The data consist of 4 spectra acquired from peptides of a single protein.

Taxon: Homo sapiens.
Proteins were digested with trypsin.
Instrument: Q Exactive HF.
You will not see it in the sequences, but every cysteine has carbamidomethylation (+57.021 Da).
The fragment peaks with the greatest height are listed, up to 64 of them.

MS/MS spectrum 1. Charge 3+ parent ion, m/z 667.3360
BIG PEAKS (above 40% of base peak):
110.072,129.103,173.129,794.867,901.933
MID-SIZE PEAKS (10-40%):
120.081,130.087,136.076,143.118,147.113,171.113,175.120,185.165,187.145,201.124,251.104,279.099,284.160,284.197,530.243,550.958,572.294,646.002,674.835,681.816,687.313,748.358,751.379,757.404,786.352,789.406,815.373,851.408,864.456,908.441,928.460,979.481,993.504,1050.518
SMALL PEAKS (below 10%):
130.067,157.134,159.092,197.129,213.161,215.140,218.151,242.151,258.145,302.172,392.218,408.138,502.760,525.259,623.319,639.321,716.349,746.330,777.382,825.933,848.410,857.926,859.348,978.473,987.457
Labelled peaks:
* 147.113 = y(1)+
* 218.151 = y(2)+
* 392.218 = y(4)+
* 789.406 = y(15)++
* 857.926 = y(16)++
* 572.294 = y(16)+++
* 525.259 = b(10)++
* 639.321 = b(12)++
* 674.835 = b(13)++
* 748.358 = b(14)++
* 848.410 = b(16)++
* 129.103 = y(1)-H2O+
* 130.087 = y(1)-NH3+
* 201.124 = y(2)-NH3+
* 757.404 = y(15)-CH4SO++
* 825.933 = y(16)-CH4SO++
* 258.145 = a(3)+
* 646.002 = prec-CH4SO+++
* 110.072 = imm H
Ranking:
1. DGLHGIQRGDIDAM[Oxidation]ISSAK (confidence 99%)

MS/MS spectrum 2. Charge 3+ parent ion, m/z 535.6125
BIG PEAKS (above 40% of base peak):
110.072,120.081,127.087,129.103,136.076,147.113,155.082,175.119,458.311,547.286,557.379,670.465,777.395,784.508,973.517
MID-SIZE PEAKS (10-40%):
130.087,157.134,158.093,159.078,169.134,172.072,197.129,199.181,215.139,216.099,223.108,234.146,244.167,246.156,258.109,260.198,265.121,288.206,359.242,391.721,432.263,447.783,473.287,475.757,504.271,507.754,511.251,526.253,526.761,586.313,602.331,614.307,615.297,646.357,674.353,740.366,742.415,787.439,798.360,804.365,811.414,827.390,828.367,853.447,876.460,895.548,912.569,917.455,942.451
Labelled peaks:
* 175.119 = y(1)+
* 432.263 = y(4)+
* 547.286 = y(5)+
* 646.357 = y(6)+
* 777.395 = y(7)+
* 876.460 = y(8)+
* 973.517 = y(9)+
* 158.093 = y(1)-NH3+
* 614.307 = b(6)-H2O+
* 615.297 = b(6)-NH3+
* 811.414 = b(8)-NH3+
* 942.451 = b(9)-NH3+
* 110.072 = imm H
Ranking:
1. QPTPAHPVMVDLSGR (confidence 99%)

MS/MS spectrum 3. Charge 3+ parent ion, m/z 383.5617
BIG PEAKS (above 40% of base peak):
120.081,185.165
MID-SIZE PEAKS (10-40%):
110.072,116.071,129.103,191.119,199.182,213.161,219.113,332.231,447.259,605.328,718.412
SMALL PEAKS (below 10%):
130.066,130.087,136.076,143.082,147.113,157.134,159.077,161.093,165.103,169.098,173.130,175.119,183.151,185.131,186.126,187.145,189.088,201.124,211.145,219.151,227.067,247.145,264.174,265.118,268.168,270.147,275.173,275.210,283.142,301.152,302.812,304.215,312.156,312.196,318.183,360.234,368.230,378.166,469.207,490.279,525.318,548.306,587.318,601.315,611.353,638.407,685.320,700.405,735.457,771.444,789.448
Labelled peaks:
* 147.113 = y(1)+
* 275.210 = y(2)+
* 332.231 = y(3)+
* 447.259 = y(4)+
* 548.306 = y(5)+
* 605.328 = y(6)+
* 718.412 = y(7)+
* 789.448 = y(8)+
* 213.161 = b(2)+
* 360.234 = b(3)+
* 129.103 = y(1)-H2O+
* 130.087 = y(1)-NH3+
* 587.318 = y(6)-H2O+
* 700.405 = y(7)-H2O+
* 771.444 = y(8)-H2O+
* 185.165 = a(2)+
* 157.134 = internal-AL-CO
* 159.077 = internal-GT
* 185.131 = internal-AL
* 186.126 = internal-GK
* 191.119 = internal-FA-CO
* 219.113 = internal-FA
* 219.151 = internal-VF-CO
* 247.145 = internal-VF
* 301.152 = internal-DGK
* 318.183 = internal-VFA
* 120.081 = imm F
Ranking:
1. LVFALGTDGKK (confidence 99%)

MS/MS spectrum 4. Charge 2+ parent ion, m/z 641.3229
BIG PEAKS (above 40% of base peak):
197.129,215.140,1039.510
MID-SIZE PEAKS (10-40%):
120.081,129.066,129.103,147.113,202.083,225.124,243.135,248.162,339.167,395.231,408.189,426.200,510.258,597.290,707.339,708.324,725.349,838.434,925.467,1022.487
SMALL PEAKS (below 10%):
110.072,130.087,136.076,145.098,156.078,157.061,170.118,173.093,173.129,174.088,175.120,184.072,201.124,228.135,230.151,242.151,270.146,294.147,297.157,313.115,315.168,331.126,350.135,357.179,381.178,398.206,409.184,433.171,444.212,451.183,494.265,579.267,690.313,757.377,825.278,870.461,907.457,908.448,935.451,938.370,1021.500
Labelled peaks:
* 147.113 = y(1)+
* 248.162 = y(2)+
* 395.231 = y(3)+
* 510.258 = y(4)+
* 597.290 = y(5)+
* 725.349 = y(6)+
* 838.434 = y(7)+
* 925.467 = y(8)+
* 1039.510 = y(9)+
* 243.135 = b(2)+
* 357.179 = b(3)+
* 444.212 = b(4)+
* 129.103 = y(1)-H2O+
* 130.087 = y(1)-NH3+
* 230.151 = y(2)-H2O+
* 707.339 = y(6)-H2O+
* 708.324 = y(6)-NH3+
* 907.457 = y(8)-H2O+
* 908.448 = y(8)-NH3+
* 1021.500 = y(9)-H2O+
* 1022.487 = y(9)-NH3+
* 225.124 = b(2)-H2O+
* 339.167 = b(3)-H2O+
* 426.200 = b(4)-H2O+
* 215.140 = a(2)+
* 173.129 = internal-SL-CO
* 174.088 = internal-NS-CO
* 184.072 = internal-NS-H2O
* 201.124 = internal-SL
* 202.083 = internal-NS
* 228.135 = internal-IN
* 242.151 = internal-LQ
* 297.157 = internal-INS-H2O
* 313.115 = internal-QSD-H2O
* 315.168 = internal-INS
* 331.126 = internal-QSD
* 350.135 = internal-SDF
* 451.183 = internal-SDFT
* 120.081 = imm F
Ranking:
1. EINSLQSDFTK (confidence 99%)

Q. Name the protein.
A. Laminin subunit alpha-3 (LAMA3, Q16787).